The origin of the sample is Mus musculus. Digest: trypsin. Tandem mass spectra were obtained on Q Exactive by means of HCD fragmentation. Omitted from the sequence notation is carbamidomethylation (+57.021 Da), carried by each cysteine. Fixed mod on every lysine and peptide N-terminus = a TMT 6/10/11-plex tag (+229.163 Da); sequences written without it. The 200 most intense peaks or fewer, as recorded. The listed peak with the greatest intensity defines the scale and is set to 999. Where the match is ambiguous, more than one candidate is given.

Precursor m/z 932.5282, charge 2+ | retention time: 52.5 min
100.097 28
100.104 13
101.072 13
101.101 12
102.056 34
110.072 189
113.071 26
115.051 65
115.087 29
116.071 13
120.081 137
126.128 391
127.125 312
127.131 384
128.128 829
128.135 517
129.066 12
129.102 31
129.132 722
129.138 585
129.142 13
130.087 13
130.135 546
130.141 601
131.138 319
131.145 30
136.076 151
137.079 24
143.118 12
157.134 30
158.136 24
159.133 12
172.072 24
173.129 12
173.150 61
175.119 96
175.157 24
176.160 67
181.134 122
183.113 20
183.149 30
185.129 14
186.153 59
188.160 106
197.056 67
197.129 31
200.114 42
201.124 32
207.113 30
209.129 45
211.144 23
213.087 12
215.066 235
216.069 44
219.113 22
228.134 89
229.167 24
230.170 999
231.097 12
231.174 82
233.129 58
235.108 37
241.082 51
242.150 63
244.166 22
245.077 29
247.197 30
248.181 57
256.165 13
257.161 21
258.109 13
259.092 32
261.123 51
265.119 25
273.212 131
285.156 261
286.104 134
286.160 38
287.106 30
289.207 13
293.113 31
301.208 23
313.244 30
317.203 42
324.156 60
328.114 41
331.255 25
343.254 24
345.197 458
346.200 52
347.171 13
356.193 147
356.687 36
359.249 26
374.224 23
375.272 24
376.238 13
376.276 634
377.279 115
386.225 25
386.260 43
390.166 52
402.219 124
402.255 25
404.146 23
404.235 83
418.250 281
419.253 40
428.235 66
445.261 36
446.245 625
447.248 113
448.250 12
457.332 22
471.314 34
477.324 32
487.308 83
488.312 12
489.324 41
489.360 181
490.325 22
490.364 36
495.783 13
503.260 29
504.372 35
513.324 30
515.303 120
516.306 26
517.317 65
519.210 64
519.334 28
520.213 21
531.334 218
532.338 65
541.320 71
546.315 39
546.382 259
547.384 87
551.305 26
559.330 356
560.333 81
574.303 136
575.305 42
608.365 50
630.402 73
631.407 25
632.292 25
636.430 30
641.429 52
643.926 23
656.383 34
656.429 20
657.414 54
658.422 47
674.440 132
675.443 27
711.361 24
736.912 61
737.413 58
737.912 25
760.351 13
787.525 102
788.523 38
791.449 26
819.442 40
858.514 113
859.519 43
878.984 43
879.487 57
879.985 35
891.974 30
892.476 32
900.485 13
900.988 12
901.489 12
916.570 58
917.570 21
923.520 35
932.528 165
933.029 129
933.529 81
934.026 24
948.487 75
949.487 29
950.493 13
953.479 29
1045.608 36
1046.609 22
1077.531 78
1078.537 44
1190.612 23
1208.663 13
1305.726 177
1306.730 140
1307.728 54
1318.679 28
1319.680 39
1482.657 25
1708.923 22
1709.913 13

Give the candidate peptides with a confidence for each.
DTLPYEELQGLK
Estimated probability: 99%

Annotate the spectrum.
101.072 = imm. Q, 102.056 = imm. E, 126.128 = tag reporter, 127.125 = tag reporter, 127.131 = tag reporter, 128.128 = tag reporter, 128.135 = tag reporter, 129.132 = tag reporter, 129.138 = tag reporter, 129.142 = tag reporter, 130.135 = tag reporter, 130.141 = tag reporter, 131.138 = tag reporter, 131.145 = tag reporter, 136.076 = imm. Y, 137.079 = imm. Y isotope, 183.149 = int(LP-28), 211.144 = int(LP), 230.170 = intact tag, 231.097 = int(EE-28), 231.174 = intact tag isotope, 233.129 = int(PY-28), 241.082 = int(EE-18), 242.150 = int(LQ), 259.092 = int(EE), 261.123 = int(PY), 265.119 = int(YE-28), 293.113 = int(YE), 317.203 = a1, 345.197 = b1, 346.200 = b1 isotope, 359.249 = y1-17, 376.276 = y1, 377.279 = y1 isotope, 390.166 = int(PYE), 418.250 = a2, 419.253 = a2 isotope, 428.235 = b2-18, 446.245 = b2, 447.248 = b2 isotope, 448.250 = b2 2nd isotope, 489.360 = y2, 490.364 = y2 isotope, 519.210 = int(PYEE), 520.213 = int(PYEE) isotope, 531.334 = a3, 532.338 = a3 isotope, 541.320 = b3-18, 546.382 = y3, 547.384 = y3 isotope, 559.330 = b3, 560.333 = b3 isotope, 632.292 = int(PYEEL), 656.383 = b4, 656.429 = y4-18, 657.414 = y4-17, 674.440 = y4, 675.443 = y4 isotope, 760.351 = int(PYEELQ), 787.525 = y5, 788.523 = y5 isotope, 791.449 = a5, 819.442 = b5, 916.570 = y6, 917.570 = y6 isotope, 923.520 = precursor-18^2+, 932.528 = precursor^2+, 933.029 = precursor^2+ isotope, 933.529 = precursor^2+ 2nd isotope, 934.026 = precursor^2+ 3rd isotope, 948.487 = b6, 949.487 = b6 isotope, 950.493 = b6 2nd isotope, 1045.608 = y7, 1046.609 = y7 isotope, 1077.531 = b7, 1078.537 = b7 isotope, 1190.612 = b8, 1208.663 = y8, 1305.726 = y9, 1306.730 = y9 isotope, 1307.728 = y9 2nd isotope, 1318.679 = b9, 1319.680 = b9 isotope
Another precursor seems to contribute: SSILLDVKPWDDETDM(ox)TK/3 at m/z 932.84, with 404.235 = b2, 477.324 = y2, 517.317 = b3, 630.402 = b4, 858.514 = b6, 1482.657 = y10